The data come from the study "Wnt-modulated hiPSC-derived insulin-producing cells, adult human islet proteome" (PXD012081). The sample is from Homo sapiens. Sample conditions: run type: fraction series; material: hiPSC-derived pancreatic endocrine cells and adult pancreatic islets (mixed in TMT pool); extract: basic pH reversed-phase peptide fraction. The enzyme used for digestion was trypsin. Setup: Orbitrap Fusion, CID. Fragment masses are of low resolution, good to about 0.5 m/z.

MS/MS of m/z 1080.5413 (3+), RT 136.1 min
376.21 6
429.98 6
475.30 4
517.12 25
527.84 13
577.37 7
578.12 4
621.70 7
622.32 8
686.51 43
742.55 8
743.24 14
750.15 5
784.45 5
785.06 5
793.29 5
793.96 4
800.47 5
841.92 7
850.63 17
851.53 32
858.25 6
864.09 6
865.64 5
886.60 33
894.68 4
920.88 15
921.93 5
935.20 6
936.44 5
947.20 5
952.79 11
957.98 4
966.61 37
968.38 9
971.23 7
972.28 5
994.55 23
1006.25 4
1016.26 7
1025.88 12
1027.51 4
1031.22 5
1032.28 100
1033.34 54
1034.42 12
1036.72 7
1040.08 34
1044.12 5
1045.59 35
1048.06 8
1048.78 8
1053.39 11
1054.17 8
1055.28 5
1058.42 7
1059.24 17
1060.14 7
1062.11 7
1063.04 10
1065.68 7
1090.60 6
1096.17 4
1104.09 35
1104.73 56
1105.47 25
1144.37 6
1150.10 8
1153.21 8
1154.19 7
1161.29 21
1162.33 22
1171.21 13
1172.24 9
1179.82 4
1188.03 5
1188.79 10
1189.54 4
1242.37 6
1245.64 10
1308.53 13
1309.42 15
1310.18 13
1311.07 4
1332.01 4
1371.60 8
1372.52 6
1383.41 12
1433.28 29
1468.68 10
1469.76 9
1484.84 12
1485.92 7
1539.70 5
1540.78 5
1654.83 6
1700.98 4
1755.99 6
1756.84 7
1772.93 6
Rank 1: (tmt)-AYHEQLTVAEITN(deam)AC(cam)FEPANQM(ox)VK(tmt)
ID confidence: probable
Modifications: a TMT 6/10/11-plex tag on the N-terminus, deamidation on N13, carbamidomethylation on C15, oxidation on M22 and a TMT 6/10/11-plex tag on K24
Formula: C136[13C]8H225N33[15N]2O45S2
Calculated mass: 3238.6044 Da
Mass error: -0.7 ppm
Share of listed intensity explained: 49%
Cleavages seen: 17 of 23
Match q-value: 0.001
From protein: Tubulin alpha-1C chain (TUBA1C, Q9BQE3)
Measured neutral mass: 3238.602 Da
What each peak is:
| m/z | ion |
|---|---|
| 1032.28 | y7 |
| 1104.73 | b17(2+) |
| 1033.34 | y7+i |
| 686.51 | b10(2+) |
| 966.61 | b15(2+) |
| 1040.08 | b16(2+) |
| 886.60 | b14(2+) |
| 1161.29 | y8 |
| 850.63 | b13(2+) |
| 1309.42 | b21(2+) |
| 743.24 | b11(2+) |
| 1171.21 | b8 |
| 1308.53 | y9 |
| 1383.41 | b22(2+) |
| 1025.88 | y16-H2O(2+) |
| 1468.68 | y10 |
| 1245.64 | b20(2+) |
| 1188.79 | b19(2+) |
| 1172.24 | b8+i |
| 1469.76 | y10+i |
| 1371.60 | b10 |
| 971.23 | b6 |
| 621.70 | b9(2+) |
| 1372.52 | b10+i |
| 935.20 | y6 |
| 858.25 | b5 |
| 1242.37 | b9 |
| 864.09 | y5 |
| 1540.78 | y11+i |
| 750.15 | y4 |
| 793.29 | b12(2+) |
| 1539.70 | y11 |
| 972.28 | b6+i |
| 475.30 | y2 |